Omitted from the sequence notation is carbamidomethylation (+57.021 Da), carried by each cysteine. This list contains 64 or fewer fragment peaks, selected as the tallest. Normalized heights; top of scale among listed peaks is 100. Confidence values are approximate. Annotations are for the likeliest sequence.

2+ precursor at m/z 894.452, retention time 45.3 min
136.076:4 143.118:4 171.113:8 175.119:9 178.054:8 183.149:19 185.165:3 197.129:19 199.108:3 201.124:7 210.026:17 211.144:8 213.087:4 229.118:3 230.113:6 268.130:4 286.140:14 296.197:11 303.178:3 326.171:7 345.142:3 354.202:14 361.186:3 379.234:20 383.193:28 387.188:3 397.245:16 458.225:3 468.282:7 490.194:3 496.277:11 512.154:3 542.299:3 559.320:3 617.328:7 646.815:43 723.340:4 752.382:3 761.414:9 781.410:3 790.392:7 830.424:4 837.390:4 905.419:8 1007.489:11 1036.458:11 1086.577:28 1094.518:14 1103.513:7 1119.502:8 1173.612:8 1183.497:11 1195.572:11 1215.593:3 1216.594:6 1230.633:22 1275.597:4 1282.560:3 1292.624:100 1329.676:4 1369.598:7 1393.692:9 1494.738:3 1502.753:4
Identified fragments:
mz,ion
136.076,Y immonium
143.118,a_2
171.113,b_2
175.119,y_1
183.149,int(PL-CO)
199.108,int(PT)
201.124,int(SI)
211.144,int(PL)
213.087,int(DP)
229.118,int(LD)
268.130,b_3-H2O
286.140,b_3
303.178,y_2
326.171,int(LDP)
383.193,b_4
468.282,a_5
496.277,b_5
646.815,y_11++
723.340,y_5
781.410,b_8
837.390,y_6
1007.489,y_8
1094.518,y_9
1195.572,y_10
1275.597,y_11-NH3
1292.624,y_11
1502.753,y_13
Peptide call: GLDPLPTSIGNYQEQR - 0.99
Modified residues: none
Formula: C77H122N22O27
Theoretical neutral mass: 1786.8850 Da
Intensity explained: 53%
Measured neutral mass: 1786.889 Da

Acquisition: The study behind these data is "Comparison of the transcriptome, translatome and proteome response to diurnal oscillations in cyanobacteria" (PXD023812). The sample comes from Synechocystis sp. PCC 6803 substr. GT-I. Bead-beating lysis in 8 M urea/TEAB, DTT/CAA reduction-alkylation, Lys-C then trypsin digestion, C18 Sep-Pak cleanup; nanoLC on 50 cm C18 column, 90 min gradient, Q Exactive HF data-dependent Top 8 acquisition. Recorded for this sample: strain: PCC 6803 substrain GT-I; material: cells; medium: BG-11; setting: turbidostat photobioreactor, artificial day-night light regime, 7% CO2. The protease here was trypsin. Fragment spectra were generated by HCD and measured on Q Exactive HF.